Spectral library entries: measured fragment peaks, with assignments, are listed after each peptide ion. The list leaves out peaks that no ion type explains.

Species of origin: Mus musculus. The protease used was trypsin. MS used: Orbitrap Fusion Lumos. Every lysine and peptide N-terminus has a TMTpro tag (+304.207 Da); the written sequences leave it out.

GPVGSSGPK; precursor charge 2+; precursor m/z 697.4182
305.21 / 62% [cleaved tag] | 362.24 / 100% [b1] | 451.32 / 70% [y1] | 459.29 / 10% [b2] | 530.36 / 32% [a3] | 548.37 / 69% [y2] |
558.36 / 60% [b3] | 605.39 / 84% [y3] | 615.38 / 27% [b4] | 674.42 / 17% [y4-H2O] | 692.43 / 41% [y4] | 702.41 / 36% [b5] |
761.45 / 10% [y5-H2O] | 779.46 / 31% [y5] | 789.44 / 27% [b6] | 828.45 / 21% [b7-H2O] | 836.48 / 75% [y6] | 846.46 / 65% [b7] |
1032.60 / 56% [y8]
Conf.: 99%

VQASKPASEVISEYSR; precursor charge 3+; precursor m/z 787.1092
175.12 / 38% [y1] | 305.21 / 46% [cleaved tag] | 376.29 / 18% [a1] | 404.28 / 46% [b1] | 425.21 / 20% [y3] | 532.34 / 18% [b2] |
603.38 / 10% [b3] | 641.29 / 16% [y5] | 754.37 / 10% [y6] | 853.44 / 19% [y7] | 982.49 / 7% [y8] | 1069.52 / 19% [y9] |
1094.72 / 11% [a5] | 1122.71 / 41% [b5] | 1237.60 / 100% [y11] | 1506.88 / 17% [b9] | 1605.95 / 12% [b10] | 1669.91 / 11% [y12] |
1719.03 / 7% [b11] | 1756.95 / 7% [y13] | 1827.97 / 13% [y14] | 1939.02 / 12% [y15-NH3] | 1956.04 / 20% [y15]
Conf.: 99%